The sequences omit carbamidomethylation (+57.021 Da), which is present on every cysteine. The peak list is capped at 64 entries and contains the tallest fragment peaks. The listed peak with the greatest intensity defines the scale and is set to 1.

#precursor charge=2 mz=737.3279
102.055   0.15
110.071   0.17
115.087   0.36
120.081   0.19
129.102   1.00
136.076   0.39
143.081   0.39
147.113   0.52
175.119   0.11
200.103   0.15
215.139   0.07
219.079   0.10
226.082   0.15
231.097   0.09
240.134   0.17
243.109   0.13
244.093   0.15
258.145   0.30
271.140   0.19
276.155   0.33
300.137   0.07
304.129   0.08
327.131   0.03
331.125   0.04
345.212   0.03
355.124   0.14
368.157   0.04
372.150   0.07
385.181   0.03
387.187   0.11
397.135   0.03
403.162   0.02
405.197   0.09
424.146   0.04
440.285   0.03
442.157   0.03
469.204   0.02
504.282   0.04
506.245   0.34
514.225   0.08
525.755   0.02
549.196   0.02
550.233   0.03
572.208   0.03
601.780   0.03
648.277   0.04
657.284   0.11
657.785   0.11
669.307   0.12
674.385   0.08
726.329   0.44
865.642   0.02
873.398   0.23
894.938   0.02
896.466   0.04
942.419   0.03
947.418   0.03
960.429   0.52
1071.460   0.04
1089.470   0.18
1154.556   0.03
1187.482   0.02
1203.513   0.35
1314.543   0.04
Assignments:
| m/z | ion |
|---|---|
| 102.055 | imm E |
| 115.087 | a2 |
| 120.081 | imm F |
| 129.102 | y1-18 |
| 136.076 | imm Y |
| 143.081 | b2 |
| 147.113 | y1 |
| 200.103 | int AQ |
| 226.082 | int NE-18 |
| 231.097 | int TE |
| 243.109 | int QN |
| 244.093 | int NE |
| 258.145 | y2-18 |
| 271.140 | b3 |
| 276.155 | y2 |
| 331.125 | int NES |
| 368.157 | b4-17 |
| 372.150 | int QNE |
| 385.181 | b4 |
| 387.187 | y3-18 |
| 405.197 | y3 |
| 469.204 | int FGYT |
| 506.245 | y4 |
| 514.225 | b5 |
| 657.284 | y11-18(2+) |
| 657.785 | y11-18(2+) isotope |
| 669.307 | y5 |
| 726.329 | y6 |
| 873.398 | y7 |
| 942.419 | y8-18 |
| 960.429 | y8 |
| 1071.460 | y9-18 |
| 1089.470 | y9 |
| 1203.513 | y10 |
| 1314.543 | y11-17 |
Top candidate: AAQNESFGYTEEK
Match confidence: almost certain, 99%
Mods: none
Theoretical neutral mass: 1472.6420 Da
Share of listed intensity explained: 82%
Bond coverage: 11 of 12
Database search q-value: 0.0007
Order not fixed by the main ion series: none

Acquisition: Cleavage enzyme: trypsin. Run on Q Exactive HF.